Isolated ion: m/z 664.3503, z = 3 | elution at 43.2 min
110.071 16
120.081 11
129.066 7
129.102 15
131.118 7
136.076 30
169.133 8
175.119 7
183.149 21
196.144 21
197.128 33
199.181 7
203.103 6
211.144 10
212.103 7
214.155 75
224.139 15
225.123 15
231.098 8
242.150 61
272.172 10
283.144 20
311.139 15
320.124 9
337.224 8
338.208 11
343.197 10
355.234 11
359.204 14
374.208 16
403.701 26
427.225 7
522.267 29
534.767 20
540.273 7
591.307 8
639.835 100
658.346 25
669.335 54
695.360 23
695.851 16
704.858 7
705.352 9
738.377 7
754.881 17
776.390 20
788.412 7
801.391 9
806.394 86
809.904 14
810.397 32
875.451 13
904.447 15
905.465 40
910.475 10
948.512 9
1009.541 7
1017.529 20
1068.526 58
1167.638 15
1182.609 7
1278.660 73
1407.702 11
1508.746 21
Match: QILQTEPIYVHFYSPR (very high)
Theoretical neutral mass: 1990.0312 Da; Mass error: -1.1 ppm; Intensity explained: 78%; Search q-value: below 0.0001; Measured neutral mass: 1990.029 Da
Explained peaks: 110.07 -> imm. H, 120.08 -> imm. F, 136.08 -> imm. Y, 175.12 -> y1, 183.15 -> int PI-CO, 203.10 -> int TE-CO, 211.14 -> int PI, 214.16 -> a2, 224.14 -> b2-H2O, 225.12 -> b2-NH3, 231.10 -> int TE, 242.15 -> b2, 272.17 -> y2, 283.14 -> int FY-CO, 311.14 -> int FY, 337.22 -> b3-H2O, 338.21 -> b3-NH3, 343.20 -> int LQT, 355.23 -> b3, 359.20 -> y3, 374.21 -> int PIY, 403.70 -> y6^2, 522.27 -> y4, 534.77 -> y8^2, 591.31 -> y9^2, 639.84 -> y10^2, 658.35 -> precursor-H2O^3, 669.34 -> y5, 754.88 -> y12^2, 806.39 -> y6, 809.90 -> y13-H2O^2, 810.40 -> y13-NH3^2, 875.45 -> y14^2, 905.47 -> y7, 1068.53 -> y8, 1167.64 -> b10-H2O, 1278.66 -> y10, 1407.70 -> y11, 1508.75 -> y12

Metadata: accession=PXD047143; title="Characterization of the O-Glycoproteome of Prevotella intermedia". Species of origin: Prevotella intermedia ATCC 25611 = DSM 20706. Peptides were generated by digestion with trypsin. The mass spectrometer was Orbitrap Fusion Lumos.